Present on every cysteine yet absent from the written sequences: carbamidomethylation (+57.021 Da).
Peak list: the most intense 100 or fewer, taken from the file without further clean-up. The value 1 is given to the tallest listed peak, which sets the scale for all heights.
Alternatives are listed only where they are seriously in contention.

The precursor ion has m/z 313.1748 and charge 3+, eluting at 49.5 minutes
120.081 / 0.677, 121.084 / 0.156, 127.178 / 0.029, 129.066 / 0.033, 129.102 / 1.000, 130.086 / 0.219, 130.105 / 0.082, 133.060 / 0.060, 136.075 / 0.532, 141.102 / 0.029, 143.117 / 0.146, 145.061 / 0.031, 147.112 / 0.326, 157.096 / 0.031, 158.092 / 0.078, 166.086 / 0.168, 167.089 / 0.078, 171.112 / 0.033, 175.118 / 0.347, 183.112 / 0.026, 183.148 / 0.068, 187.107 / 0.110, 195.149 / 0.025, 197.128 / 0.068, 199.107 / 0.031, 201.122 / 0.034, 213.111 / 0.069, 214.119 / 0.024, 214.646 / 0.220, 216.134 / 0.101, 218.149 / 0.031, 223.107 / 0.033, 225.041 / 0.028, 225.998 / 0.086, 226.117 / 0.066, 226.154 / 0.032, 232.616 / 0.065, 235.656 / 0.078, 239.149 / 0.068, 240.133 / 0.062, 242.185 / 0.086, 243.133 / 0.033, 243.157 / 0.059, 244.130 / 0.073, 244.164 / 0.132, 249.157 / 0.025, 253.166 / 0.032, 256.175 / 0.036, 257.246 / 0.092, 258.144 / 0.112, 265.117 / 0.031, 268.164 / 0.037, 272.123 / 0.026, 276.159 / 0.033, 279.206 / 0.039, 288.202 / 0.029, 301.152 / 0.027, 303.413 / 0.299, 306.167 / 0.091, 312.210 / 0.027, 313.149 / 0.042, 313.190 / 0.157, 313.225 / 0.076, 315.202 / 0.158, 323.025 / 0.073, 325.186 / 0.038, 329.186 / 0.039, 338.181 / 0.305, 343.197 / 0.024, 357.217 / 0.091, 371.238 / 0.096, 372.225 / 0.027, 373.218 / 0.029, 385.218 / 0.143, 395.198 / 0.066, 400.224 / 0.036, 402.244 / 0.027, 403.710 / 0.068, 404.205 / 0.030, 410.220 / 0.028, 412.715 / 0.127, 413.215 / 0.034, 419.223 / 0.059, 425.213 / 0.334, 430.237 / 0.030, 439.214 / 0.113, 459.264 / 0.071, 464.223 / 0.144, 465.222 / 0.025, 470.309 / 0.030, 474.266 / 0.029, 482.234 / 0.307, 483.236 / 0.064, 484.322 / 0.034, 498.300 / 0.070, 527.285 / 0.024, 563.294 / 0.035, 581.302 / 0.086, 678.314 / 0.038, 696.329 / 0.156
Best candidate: LKDVGSYR
ID confidence: high, 99%
Mods: none
Chemical formula: C41H68N12O13
Precursor mass error: -0.3 ppm
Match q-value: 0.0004
Annotated peaks:
136.075: imm. Y
158.092: y(1)-NH3
175.118: y(1)
213.111: y(3)^2
226.117: VGS-H2O internal
232.616: y(4)-H2O^2
242.185: b(2)
244.130: VGS internal
272.123: DVG internal
338.181: y(2)
343.197: KDV internal
403.710: y(7)-H2O^2
404.205: y(7)-NH3^2
412.715: y(7)^2
413.215: y(7)^2 13C
425.213: y(3)
464.223: y(4)-H2O
482.234: y(4)
483.236: y(4) 13C
563.294: y(5)-H2O
581.302: y(5)
678.314: y(6)-H2O
696.329: y(6)

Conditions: Digestion protease: trypsin. For these spectra the fragmentation method was HCD.